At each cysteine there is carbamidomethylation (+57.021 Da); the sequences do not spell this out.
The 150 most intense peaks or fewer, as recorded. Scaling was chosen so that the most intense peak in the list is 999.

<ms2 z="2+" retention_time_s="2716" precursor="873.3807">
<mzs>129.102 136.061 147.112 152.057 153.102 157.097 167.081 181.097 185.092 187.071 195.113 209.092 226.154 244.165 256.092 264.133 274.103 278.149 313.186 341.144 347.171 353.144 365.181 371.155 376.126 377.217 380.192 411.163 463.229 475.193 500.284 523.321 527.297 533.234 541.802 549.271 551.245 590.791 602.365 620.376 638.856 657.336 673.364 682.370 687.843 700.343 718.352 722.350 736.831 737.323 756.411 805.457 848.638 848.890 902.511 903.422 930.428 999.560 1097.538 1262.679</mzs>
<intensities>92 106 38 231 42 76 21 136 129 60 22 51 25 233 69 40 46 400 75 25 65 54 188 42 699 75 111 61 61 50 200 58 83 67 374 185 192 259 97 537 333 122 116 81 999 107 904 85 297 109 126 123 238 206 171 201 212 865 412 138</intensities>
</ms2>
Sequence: GESPPT[Phospho]PPGQPPIS[Phospho]PK
Reliability: firm
Formula: C71H114N18O29P2 | Calculated monoisotopic mass: 1744.7474 Da | Explained intensity: 66% | Bonds covered: 8 of 15 | Protein: Phosphatidylinositol 3,4,5-trisphosphate 5-phosphatase 1 (INPP5D, Q92835) | Protein's organism: Homo sapiens | Stretches of unproven order: G1-E2, P5-T6, P7-Q10, P11-I13
Annotation:
mz,ion
147.11,y1+
244.17,y2+
411.16,y3+
718.35,y6+
1097.54,y10+
549.27,y10++
736.83,y13++
187.07,b2+
274.10,b3+
371.16,b4+
129.10,y1-H2O+
226.15,y2-H2O+
313.19,y3-H3PO4+
523.32,y5-H3PO4+
620.38,y6-H3PO4+
700.34,y6-H2O+
805.46,y8-H3PO4+
902.51,y9-H3PO4+
999.56,y10-H3PO4+
500.28,y10-H3PO4++
590.79,y11-H3PO4++
687.84,y13-H3PO4++
256.09,b3-H2O+
353.14,b4-H2O+
551.25,b6-H3PO4+
930.43,b10-H3PO4+
157.10,internal SP-CO
167.08,internal SP-H2O
185.09,internal SP
195.11,internal PP
376.13,internal PPT[Phospho]
380.19,internal PPGQ
475.19,internal PPIS[Phospho]

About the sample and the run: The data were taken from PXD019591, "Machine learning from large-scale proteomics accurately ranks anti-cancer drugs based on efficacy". Source species: Homo sapiens. Sample conditions: material: cancer cell line. Enzyme: trypsin. For these measurements the instrument was Q Exactive Plus.